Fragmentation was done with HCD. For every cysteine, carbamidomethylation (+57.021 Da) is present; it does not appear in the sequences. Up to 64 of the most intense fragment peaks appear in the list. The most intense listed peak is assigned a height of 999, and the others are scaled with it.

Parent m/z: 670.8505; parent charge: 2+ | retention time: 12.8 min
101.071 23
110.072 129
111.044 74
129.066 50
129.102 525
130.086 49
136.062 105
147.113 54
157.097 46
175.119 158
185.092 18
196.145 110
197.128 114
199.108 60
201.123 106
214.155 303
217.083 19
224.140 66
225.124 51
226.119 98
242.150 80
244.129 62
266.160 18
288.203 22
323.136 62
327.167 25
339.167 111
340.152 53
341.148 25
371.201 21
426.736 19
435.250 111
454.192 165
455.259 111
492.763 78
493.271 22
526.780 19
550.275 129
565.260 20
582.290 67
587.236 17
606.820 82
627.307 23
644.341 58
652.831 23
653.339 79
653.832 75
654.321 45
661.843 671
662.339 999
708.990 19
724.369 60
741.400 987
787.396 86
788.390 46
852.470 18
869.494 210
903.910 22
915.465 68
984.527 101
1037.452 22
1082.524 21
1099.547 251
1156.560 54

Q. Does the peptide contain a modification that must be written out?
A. No reportable modification.

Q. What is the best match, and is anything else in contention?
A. QIDDKPNNQIR, very strong

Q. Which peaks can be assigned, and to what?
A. 101.071 (a1), 175.119 (y1), 214.155 (a2), 224.140 (b2-H2O), 225.124 (b2-NH3), 242.150 (b2), 244.129 (int DK), 288.203 (y2), 339.167 (b3-H2O), 340.152 (b3-NH3), 371.201 (y6++), 426.736 (y7-NH3++), 435.250 (y7++), 454.192 (b4-H2O), 492.763 (y8++), 550.275 (y9++), 582.290 (b5-H2O), 606.820 (y10++), 644.341 (y5), 661.843 (precursor-H2O++), 662.339 (precursor-NH3++), 724.369 (y6-NH3), 741.400 (y6), 852.470 (y7-NH3), 869.494 (y7), 984.527 (y8), 1082.524 (y9-NH3), 1099.547 (y9)

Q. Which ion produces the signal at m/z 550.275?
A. For m/z 550.275, the assignment is y9++: the last 9 residues (DDKPNNQIR), charge 2+.

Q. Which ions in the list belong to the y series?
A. y1, y2, y5, y6, y7, y8, y9 and y10.

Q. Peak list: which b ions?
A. b2.

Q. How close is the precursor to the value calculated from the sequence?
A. Theory gives m/z 670.8495; the error is then +1.5 ppm.